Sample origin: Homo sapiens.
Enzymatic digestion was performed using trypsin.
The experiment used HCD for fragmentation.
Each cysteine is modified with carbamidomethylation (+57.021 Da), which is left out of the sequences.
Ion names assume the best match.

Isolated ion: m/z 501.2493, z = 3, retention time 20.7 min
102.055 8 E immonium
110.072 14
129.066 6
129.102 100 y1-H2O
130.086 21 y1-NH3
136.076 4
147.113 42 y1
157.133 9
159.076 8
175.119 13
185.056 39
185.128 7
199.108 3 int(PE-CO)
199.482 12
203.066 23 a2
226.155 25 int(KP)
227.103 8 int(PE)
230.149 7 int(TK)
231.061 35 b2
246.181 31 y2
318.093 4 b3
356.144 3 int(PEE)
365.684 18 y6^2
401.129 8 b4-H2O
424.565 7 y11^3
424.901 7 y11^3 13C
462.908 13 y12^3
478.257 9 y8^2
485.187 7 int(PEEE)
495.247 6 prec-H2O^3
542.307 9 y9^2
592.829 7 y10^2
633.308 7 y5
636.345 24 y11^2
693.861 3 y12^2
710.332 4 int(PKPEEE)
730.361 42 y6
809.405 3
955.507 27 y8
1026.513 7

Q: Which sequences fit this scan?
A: DDSTKPKPEEEVK (secure)